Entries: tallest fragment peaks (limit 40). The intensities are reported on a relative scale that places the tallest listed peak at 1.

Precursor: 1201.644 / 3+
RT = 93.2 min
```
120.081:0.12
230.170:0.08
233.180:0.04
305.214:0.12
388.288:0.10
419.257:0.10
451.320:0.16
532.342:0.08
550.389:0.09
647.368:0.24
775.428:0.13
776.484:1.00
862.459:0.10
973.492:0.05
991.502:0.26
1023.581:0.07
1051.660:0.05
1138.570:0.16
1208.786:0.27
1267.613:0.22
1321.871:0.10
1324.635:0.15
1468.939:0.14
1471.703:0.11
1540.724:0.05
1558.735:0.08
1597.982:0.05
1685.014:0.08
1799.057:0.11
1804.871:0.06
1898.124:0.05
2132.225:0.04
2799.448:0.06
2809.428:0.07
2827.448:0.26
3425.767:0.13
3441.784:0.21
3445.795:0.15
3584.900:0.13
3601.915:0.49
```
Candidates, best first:
1. [TMTpro]-NIDQSEFEGFSFVNSEFLK[TMTpro]PEVK[TMTpro], 0.99
PTMs: a TMTpro tag on the N-terminus, a TMTpro tag on K19 and a TMTpro tag on K23
Formula: C147[13C]21H255N31[15N]6O49
Monoisotopic mass: 3601.9126 Da
Intensity explained: 76%
Bond coverage: 21 of 22
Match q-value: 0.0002
Neutral mass: 3601.910 Da
Marked peaks: 120.081 is imm. F | 305.214 is cleaved tag | 419.257 is b1+ | 451.320 is y1+ | 532.342 is b2+ | 550.389 is y2+ | 647.368 is b3+ | 775.428 is b4+ | 776.484 is y4+ | 862.459 is b5+ | 973.492 is b6-H2O+ | 991.502 is b6+ | 1138.570 is b7+ | 1208.786 is y5+ | 1267.613 is b8+ | 1321.871 is y6+ | 1324.635 is b9+ | 1468.939 is y7+ | 1471.703 is b10+ | 1540.724 is b11-H2O+ | 1558.735 is b11+ | 1597.982 is y8+ | 1685.014 is y9+ | 1799.057 is y10+ | 1804.871 is b13+ | 1898.124 is y11+ | 2132.225 is y13+ | 2799.448 is a19+ | 2809.428 is b19-H2O+ | 2827.448 is b19+

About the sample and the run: Source organism: Rattus norvegicus. The sample: material: hippocampus; time: aged (70 weeks old at start); tmt mix: ethanol gavage and water gavage rats; fraction: 4. Enzyme: trypsin. These spectra were measured on Q Exactive HF.